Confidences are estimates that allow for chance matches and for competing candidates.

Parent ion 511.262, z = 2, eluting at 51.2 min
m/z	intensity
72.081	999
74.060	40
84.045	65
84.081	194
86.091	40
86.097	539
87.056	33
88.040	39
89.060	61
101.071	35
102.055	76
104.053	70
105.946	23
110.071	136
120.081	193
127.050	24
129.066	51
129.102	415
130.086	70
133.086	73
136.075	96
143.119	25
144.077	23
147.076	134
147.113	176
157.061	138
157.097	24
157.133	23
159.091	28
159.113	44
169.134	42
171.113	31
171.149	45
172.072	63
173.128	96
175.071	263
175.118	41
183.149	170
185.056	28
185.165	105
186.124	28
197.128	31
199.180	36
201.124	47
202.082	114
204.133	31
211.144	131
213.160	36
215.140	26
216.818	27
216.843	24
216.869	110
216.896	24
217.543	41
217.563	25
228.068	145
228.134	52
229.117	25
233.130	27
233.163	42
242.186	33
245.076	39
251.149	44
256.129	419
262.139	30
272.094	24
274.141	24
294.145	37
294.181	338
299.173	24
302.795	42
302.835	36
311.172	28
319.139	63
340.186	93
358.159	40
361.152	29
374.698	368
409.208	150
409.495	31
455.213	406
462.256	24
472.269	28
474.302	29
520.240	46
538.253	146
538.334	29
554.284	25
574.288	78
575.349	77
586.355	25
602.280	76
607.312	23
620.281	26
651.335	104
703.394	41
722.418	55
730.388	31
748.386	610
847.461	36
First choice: SSVPLEDFK - high
Molecular formula: C46H72N10O16
Calculated mass: 1020.5128 Da
Share of listed intensity explained: 68%
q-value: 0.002
Protein match: 2-oxoglutarate dehydrogenase-like, mitochondrial (Ogdhl, E9Q7L0)
Location: 628-636
Protein's organism: Mus musculus
Peptide ends: one end was not made by the enzyme
Order taken from the database: none
What each peak is:
- imm V, 72.08
- imm E-H2O, 84.05
- imm K-NH3, 84.08
- imm L/I, 86.10
- imm D, 88.04
- imm E, 102.06
- imm F, 120.08
- y1-H2O, 129.10
- y1-NH3, 130.09
- a2, 147.08
- y1, 147.11
- b2-H2O, 157.06
- VP-CO internal, 169.13
- b2, 175.07
- PL-CO internal, 183.15
- VP internal, 197.13
- PL internal, 211.14
- ED internal, 245.08
- b3-H2O, 256.13
- b3, 274.14
- y2, 294.18
- PLE internal, 340.19
- LED internal, 358.16
- y6 2+, 374.70
- y3, 409.21
- PLED internal, 455.21
- y4-H2O, 520.24
- y4, 538.25
- PLEDF internal, 602.28
- y5, 651.34
- y6, 748.39
- y7, 847.46

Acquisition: Sample organism: Mus musculus. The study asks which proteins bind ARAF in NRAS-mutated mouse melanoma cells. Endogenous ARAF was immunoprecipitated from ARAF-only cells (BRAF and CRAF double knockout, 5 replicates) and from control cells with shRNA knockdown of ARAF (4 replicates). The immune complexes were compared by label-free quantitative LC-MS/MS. Proteolysis was carried out with trypsin. These are HCD spectra acquired on Q Exactive HF-X.